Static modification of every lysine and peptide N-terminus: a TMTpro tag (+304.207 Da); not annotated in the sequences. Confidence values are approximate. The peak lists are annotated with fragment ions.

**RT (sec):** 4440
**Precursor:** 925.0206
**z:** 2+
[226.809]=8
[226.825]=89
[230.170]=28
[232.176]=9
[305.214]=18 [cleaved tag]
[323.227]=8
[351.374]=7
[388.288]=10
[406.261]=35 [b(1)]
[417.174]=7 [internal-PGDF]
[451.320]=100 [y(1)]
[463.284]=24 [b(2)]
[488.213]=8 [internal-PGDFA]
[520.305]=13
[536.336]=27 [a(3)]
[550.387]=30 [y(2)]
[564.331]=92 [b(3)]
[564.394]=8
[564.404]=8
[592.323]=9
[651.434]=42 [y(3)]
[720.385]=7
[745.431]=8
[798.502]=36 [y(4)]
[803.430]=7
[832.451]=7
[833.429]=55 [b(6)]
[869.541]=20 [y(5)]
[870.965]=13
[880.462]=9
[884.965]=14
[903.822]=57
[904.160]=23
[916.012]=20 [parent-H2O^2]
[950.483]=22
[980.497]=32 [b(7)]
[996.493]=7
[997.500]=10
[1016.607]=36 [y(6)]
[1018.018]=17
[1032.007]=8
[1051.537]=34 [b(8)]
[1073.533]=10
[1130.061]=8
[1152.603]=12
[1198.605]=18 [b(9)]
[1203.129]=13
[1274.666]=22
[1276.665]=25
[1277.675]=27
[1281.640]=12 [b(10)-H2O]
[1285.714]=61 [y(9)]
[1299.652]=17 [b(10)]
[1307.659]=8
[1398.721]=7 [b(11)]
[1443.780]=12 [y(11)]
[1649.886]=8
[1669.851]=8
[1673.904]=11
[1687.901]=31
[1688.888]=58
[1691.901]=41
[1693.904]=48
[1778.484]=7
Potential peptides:
* TGTPGDFAFTVK [99%]
Modifications: only the fixed ones | Error: -0.6 ppm
Probable co-eluting peptide: TGEQFERPVTVGYMYM(ox)LK, charge 3, m/z 925.16; its peaks: y(2) 564.404, b(3) 592.323, b(4) 720.385, b(6) 996.493, b(7) 1152.603

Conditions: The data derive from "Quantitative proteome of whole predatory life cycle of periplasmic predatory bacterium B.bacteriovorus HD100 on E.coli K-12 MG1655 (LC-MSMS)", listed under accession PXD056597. The sample originates from Bdellovibrio bacteriovorus HD100. Experimental condition: strain: HD100 and K-12 MG1655; material: cell pellet; genotype: wild type; medium: Ca/HEPES buffer. Peptides were produced with trypsin as the protease. Data were collected on Orbitrap Fusion Lumos.